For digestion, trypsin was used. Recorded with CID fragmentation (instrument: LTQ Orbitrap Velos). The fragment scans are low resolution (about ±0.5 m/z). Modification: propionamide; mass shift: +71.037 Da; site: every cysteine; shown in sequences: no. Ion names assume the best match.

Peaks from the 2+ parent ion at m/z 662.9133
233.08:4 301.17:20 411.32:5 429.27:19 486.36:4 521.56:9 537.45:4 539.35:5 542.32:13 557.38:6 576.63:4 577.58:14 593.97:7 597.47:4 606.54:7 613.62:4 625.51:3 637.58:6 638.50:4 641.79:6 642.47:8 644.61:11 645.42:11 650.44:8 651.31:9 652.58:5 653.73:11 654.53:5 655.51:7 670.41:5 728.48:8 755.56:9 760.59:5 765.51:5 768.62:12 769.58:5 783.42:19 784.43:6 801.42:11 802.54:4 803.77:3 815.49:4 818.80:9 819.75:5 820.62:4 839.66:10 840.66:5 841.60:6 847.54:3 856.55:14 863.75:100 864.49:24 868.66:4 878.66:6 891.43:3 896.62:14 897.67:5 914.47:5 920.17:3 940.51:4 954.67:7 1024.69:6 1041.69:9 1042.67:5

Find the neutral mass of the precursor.
1323.812 Da. Working: subtract the proton mass 1.00728 from the m/z, then multiply by 2.

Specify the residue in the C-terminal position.
K = lysine.

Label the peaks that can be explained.
301.17 = y3, 429.27 = y4, 783.42 = b8, 896.62 = b9, 542.32 = y5, 768.62 = y7, 653.73 = precursor-H2O 2+, 839.66 = y8, 521.56 = y10 2+, 1041.69 = y10, 755.56 = a8, 642.47 = a7, 655.51 = y6, 954.67 = y9, 784.43 = b8 13C, 557.38 = b6, 878.66 = b9-H2O, 897.67 = b9 13C, 670.41 = b7, 840.66 = y8 13C, 1042.67 = y10 13C, 411.32 = y4-H2O, 539.35 = b6-H2O, 769.58 = y7 13C, 765.51 = b8-H2O, 486.36 = b5

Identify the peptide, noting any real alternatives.
LGISDAILLKPGK (near certain, 99%)

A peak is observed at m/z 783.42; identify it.
Identity of m/z 783.42: b8 - the first 8 residues (LGISDAIL), charge 1+.